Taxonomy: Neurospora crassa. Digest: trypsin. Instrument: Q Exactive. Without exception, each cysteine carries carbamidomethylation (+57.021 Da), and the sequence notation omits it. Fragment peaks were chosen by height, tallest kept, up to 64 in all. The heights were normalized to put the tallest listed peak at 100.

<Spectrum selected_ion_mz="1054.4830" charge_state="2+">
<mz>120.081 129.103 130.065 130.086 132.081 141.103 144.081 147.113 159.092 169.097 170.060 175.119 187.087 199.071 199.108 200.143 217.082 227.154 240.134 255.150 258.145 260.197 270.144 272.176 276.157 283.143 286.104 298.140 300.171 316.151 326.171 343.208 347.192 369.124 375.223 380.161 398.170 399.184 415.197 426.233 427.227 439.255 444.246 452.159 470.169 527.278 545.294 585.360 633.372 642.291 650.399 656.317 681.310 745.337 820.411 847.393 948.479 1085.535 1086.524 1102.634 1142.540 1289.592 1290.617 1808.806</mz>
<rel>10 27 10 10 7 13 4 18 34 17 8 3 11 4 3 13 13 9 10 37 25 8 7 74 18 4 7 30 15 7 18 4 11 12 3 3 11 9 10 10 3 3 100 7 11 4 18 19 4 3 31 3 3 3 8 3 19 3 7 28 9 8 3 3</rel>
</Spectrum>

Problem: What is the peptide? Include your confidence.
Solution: {"WIDTSSEFGHGAFQTPAEK": "probable"}

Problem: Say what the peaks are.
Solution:
444.246 y4
272.176 a2
159.092 imm. W
298.140 internal PAE
129.103 y1-H2O
258.145 y2-H2O
948.479 y9
545.294 y5
147.113 y1
276.157 y2
169.097 internal PA
300.171 b2
217.082 internal DT
141.103 internal PA-CO
347.192 y3
130.086 y1-NH3
415.197 b3
426.233 y4-H2O
120.081 imm. F
399.184 internal TPAE
1142.540 y11
820.411 y7
270.144 internal TPA
199.071 internal DT-H2O
527.278 y5-H2O
847.393 y16 2+
656.317 y6-NH3
1085.535 y10
199.108 internal TP
1808.806 y17

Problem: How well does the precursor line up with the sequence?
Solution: Compared with the calculated m/z (1054.4896), the error amounts to -6.3 ppm.

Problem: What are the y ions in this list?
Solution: y1, y2, y3, y4, y5, y7, y9, y10, y11, y16 and y17.

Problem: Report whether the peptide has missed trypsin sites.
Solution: None.

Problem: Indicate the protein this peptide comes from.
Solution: Large ribosomal subunit protein uL3 (rpl-3, P59671), residues 359 to 377.